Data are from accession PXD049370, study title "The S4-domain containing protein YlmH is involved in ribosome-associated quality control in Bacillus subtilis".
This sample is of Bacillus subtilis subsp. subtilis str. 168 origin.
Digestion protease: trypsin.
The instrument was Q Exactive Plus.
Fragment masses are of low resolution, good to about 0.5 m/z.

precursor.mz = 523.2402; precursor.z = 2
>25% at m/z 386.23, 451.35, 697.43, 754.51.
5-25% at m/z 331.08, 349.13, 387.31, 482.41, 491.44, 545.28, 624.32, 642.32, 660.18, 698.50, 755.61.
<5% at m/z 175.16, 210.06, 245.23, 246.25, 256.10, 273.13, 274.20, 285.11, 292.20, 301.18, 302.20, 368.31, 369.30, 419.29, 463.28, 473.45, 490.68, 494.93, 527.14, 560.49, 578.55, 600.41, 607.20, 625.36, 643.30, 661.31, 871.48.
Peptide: GSM[Oxidation]GPVDPNR
How sure: 99%
Runners-up: -
Mods: oxidation on M3
Molecular formula: C41H68N14O16S
Calculated mass: 1044.4658 Da
Precursor error: +0.0 ppm
Share of listed intensity explained: 81%
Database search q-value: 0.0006
Protein match: Large ribosomal subunit protein uL3 (rplC, P42920)
Species: Bacillus subtilis
Observed mass: 1044.466 Da
Residues whose order the peaks leave open: P8-N9
Labelled peaks: {"175.16": "y1", "292.20": "b3", "331.08": "b4-H2O", "349.13": "b4", "368.31": "y3-H2O", "386.23": "y3", "387.31": "y3 isotope", "451.35": "y8++", "494.93": "y9++", "545.28": "b6", "600.41": "y5", "642.32": "b7-H2O", "660.18": "b7", "661.31": "b7 isotope", "697.43": "y6", "698.50": "y6 isotope", "754.51": "y7", "755.61": "y7 isotope", "871.48": "b9"}